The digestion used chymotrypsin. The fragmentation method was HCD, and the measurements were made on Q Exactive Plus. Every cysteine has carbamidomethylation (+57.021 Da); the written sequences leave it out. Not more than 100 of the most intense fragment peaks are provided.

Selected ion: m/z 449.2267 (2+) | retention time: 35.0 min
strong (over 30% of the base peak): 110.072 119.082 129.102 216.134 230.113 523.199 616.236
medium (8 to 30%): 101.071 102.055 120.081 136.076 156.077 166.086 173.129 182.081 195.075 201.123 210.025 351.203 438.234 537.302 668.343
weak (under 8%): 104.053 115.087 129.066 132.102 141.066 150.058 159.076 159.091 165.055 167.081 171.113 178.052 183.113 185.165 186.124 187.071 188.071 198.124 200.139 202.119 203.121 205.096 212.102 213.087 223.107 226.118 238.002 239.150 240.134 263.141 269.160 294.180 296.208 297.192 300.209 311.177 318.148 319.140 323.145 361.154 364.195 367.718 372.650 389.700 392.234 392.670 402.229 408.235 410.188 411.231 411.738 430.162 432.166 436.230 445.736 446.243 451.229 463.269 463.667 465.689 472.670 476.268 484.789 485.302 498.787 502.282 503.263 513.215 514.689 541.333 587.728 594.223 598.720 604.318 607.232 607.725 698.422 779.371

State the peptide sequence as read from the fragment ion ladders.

Neutral mass 896.439 Da (precursor m/z 449.2267, 2+).

The y ions, taken from the C-terminus, build up from water plus a proton (19.018):
y1 166.086: +147.068 = F
y2 223.107: +57.021 = G
y3 351.203: +128.096 = K
y4 438.234: +87.031 = S
y5 537.302: +99.068 = V
y6 668.343: +131.041 = M
How far from the last y ion to MH+? 229.10 = a mass that would fit Q + T

b ladder (N-terminus first), start = proton (1.007):
b2 230.113: +229.106 = a mass that would fit Q + T
b3 361.154: +131.041 = M

These steps get as far as <229.106>MVSKGF, leaving the gaps open.

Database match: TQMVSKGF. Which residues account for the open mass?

TQ weighs 229.106, for the gap of 229.106.
The whole peptide comes to 896.443 Da, against 896.439 measured.

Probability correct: 99%
Fragment matches: [(101.071, "imm Q"), (104.053, "imm M"), (120.081, "imm F"), (166.086, "y1"), (202.119, "a2"), (205.096, "y2-H2O"), (212.102, "b2-H2O"), (213.087, "b2-NH3"), (223.107, "y2"), (230.113, "b2"), (351.203, "y3"), (361.154, "b3"), (389.700, "y7-H2O++"), (438.234, "y4"), (537.302, "y5"), (668.343, "y6"), (779.371, "y7-NH3")]